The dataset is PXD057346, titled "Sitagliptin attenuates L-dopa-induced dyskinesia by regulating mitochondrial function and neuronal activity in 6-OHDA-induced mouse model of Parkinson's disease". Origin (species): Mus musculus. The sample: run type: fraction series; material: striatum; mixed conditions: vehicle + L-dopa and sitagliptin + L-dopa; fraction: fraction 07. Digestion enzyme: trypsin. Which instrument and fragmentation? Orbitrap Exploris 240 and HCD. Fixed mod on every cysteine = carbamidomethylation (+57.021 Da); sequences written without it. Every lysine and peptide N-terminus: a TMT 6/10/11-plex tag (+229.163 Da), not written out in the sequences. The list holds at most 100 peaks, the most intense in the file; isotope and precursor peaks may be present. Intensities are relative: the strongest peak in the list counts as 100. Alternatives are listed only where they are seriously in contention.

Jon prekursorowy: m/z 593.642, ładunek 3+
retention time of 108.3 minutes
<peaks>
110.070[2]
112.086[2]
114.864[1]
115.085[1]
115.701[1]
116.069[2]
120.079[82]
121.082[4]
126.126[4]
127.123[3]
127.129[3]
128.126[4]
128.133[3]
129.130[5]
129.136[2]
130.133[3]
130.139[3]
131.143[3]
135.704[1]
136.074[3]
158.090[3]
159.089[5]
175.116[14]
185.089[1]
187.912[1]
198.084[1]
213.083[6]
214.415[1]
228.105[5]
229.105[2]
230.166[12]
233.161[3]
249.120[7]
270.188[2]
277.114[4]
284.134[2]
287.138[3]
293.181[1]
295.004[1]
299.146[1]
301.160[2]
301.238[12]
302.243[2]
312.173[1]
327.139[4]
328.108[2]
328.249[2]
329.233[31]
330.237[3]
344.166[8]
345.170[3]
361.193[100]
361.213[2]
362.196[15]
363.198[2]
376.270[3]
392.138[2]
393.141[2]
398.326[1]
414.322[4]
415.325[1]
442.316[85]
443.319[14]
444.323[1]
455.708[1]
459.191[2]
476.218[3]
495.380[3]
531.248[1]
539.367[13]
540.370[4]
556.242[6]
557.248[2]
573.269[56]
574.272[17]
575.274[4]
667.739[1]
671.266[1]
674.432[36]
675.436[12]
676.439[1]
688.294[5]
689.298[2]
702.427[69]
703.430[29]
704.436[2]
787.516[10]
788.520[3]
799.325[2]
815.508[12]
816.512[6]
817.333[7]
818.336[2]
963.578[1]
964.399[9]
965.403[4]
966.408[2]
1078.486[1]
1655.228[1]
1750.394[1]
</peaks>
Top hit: VLPYIFEDPDWR
Match probability: 99%
PTMs: only the fixed ones
Monoisotopic mass: 1777.9242 Da
Share of listed intensity explained: 93%
Backbone bonds with an ion: 11 of 11
From protein: Protein HID1 (Hid1, Q8R1F6)
Location: 104-115
Organism: Mus musculus
Measured neutral mass: 1777.904 Da
Ions assigned:
| m/z | ion |
|---|---|
| 112.086 | imm. R-NH3 |
| 120.079 | imm. F |
| 121.082 | imm. F iso1 |
| 126.126 | reporter |
| 127.123 | reporter |
| 127.129 | reporter |
| 128.126 | reporter |
| 128.133 | reporter |
| 129.130 | reporter |
| 129.136 | reporter |
| 130.133 | reporter |
| 130.139 | reporter |
| 131.143 | reporter |
| 136.074 | imm. Y |
| 158.090 | y1-NH3 |
| 159.089 | imm. W |
| 175.116 | y1 |
| 185.089 | int. DP-CO |
| 213.083 | int. DP |
| 230.166 | whole tag |
| 249.120 | int. FE-CO |
| 277.114 | int. FE |
| 287.138 | y4(2+) |
| 301.238 | a1 |
| 302.243 | a1 iso1 |
| 328.108 | int. DPD |
| 329.233 | b1 |
| 330.237 | b1 iso1 |
| 344.166 | y2-NH3 |
| 345.170 | y2-NH3 iso1 |
| 361.193 | y2 |
| 362.196 | y2 iso1 |
| 363.198 | y2 iso2 |
| 392.138 | int. FED |
| 414.322 | a2 |
| 415.325 | a2 iso1 |
| 442.316 | b2 |
| 443.319 | b2 iso1 |
| 444.323 | b2 iso2 |
| 459.191 | y3-NH3 |
| 476.218 | y3 |
| 539.367 | b3 |
| 540.370 | b3 iso1 |
| 556.242 | y4-NH3 |
| 557.248 | y4-NH3 iso1 |
| 573.269 | y4 |
| 574.272 | y4 iso1 |
| 575.274 | y4 iso2 |
| 671.266 | y5-NH3 |
| 674.432 | a4 |
| 675.436 | a4 iso1 |
| 676.439 | a4 iso2 |
| 688.294 | y5 |
| 689.298 | y5 iso1 |
| 702.427 | b4 |
| 703.430 | b4 iso1 |
| 704.436 | b4 iso2 |
| 787.516 | a5 |
| 788.520 | a5 iso1 |
| 799.325 | y6-H2O |
| 815.508 | b5 |
| 816.512 | b5 iso1 |
| 817.333 | y6 |
| 818.336 | y6 iso1 |
| 964.399 | y7 |
| 965.403 | y7 iso1 |
| 966.408 | y7 iso2 |